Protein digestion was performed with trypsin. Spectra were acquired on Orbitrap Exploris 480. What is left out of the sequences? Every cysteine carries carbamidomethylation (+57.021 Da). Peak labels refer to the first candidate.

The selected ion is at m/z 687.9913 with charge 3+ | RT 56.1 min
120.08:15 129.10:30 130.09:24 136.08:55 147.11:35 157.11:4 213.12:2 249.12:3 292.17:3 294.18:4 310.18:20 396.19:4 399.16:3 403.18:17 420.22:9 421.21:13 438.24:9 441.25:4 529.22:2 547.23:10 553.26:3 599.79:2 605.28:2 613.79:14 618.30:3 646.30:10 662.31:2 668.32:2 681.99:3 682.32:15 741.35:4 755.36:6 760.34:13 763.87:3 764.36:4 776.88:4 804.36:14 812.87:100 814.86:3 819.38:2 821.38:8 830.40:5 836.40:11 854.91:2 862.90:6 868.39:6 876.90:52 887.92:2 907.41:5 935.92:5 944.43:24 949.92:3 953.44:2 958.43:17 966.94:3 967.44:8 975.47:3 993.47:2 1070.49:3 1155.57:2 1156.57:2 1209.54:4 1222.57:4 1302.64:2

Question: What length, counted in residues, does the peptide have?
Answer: 16 residues long.

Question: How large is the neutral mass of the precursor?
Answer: Result 2060.952 Da; calc: (m/z − 1.00728) × 3.

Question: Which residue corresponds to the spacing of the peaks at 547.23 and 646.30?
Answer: A difference of 99.07 is observed; it matches valine (V), residue mass 99.07.

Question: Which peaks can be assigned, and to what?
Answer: 120.08 (immonium F), 129.10 (y1-H2O), 130.09 (y1-NH3), 136.08 (immonium Y), 147.11 (y1), 292.17 (y2-H2O), 310.18 (y2), 399.16 (internal-PWD), 403.18 (b3), 420.22 (y3-H2O), 421.21 (y3-NH3), 438.24 (y3), 529.22 (b5-H2O), 547.23 (b5), 553.26 (y4), 605.28 (b10-NH3++), 613.79 (b10++), 618.30 (a6), 646.30 (b6), 662.31 (b11++), 681.99 (p-H2O+++), 682.32 (p-NH3+++), 755.36 (b12++), 760.34 (b7), 804.36 (b13-NH3++), 812.87 (b13++), 819.38 (y6-NH3), 830.40 (y13++), 836.40 (y6), 868.39 (b14-NH3++), 876.90 (b14++), 887.92 (y14++), 907.41 (b8), 944.43 (y15-H2O++), 949.92 (b15-NH3++), 953.44 (y15++), 958.43 (b15++), 975.47 (y7-NH3), 1155.57 (y8), 1156.57 (y8 isotope), 1209.54 (b10-NH3), 1302.64 (y9)

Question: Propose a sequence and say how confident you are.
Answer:
  RMDGSVNFYRPWDQYK (near certain)

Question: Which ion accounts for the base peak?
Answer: You are looking at b13++ at m/z 812.87, which corresponds to the first 13 residues (RMDGSVNFYRPWD), charge 2+.

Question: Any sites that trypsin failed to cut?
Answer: 1 missed: after R1.

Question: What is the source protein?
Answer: Fibrinogen C-terminal domain-containing protein (LOC127374614, A0A8C4DSV2), residues 100 to 115; the same sequence is also encoded elsewhere (other genes: 2).